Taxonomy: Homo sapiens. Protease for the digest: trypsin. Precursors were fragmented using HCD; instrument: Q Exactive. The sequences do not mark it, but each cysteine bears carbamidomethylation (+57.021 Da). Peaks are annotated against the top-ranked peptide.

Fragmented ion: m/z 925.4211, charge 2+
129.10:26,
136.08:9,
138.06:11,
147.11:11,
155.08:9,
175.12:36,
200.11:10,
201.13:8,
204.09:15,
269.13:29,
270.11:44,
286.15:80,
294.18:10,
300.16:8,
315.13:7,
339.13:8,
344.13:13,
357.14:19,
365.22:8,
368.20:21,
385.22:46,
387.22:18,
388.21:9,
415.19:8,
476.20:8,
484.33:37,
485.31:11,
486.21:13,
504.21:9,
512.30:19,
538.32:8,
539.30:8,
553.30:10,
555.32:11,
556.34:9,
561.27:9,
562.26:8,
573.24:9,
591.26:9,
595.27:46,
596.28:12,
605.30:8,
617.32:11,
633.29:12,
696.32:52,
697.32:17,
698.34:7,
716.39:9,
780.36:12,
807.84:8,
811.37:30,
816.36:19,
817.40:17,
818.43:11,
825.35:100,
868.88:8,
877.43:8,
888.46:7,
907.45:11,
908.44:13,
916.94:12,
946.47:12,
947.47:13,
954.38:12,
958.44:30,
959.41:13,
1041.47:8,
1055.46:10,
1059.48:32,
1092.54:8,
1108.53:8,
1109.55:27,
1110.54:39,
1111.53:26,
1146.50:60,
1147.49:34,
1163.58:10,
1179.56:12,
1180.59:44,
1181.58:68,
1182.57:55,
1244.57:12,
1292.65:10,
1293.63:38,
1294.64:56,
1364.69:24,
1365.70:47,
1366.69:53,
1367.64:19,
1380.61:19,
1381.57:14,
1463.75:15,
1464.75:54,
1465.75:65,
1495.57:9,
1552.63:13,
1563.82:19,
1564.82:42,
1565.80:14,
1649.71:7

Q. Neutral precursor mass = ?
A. 1848.828 Da, calculated as (m/z − 1.00728) × 2.

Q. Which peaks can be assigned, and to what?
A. y1 +R = 175.12 | y4 +PYC = 595.27 | y5 +T = 696.32 | y7 +FD = 958.44 | y8 +T = 1059.48 | y9 +S = 1146.50 | y11 +SF = 1380.61 | y13 +GD = 1552.63 | y14 +P = 1649.71 | y14 2+ = 825.35 | y15 2+ +S = 868.88 | b2 +LS = 201.13 | y8-H2O = 1041.47 | y14-H2O 2+ = 816.36 | imm Y = 136.08

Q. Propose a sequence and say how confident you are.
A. LSPGDSFSTFDTPYCR
Posterior probability: 99%

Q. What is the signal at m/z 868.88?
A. m/z 868.88: y15 2+, the last 15 residues (SPGDSFSTFDTPYCR), charge 2+.

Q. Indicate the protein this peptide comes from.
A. Omega-amidase NIT2 (NIT2, Q9NQR4), residues 132 to 147.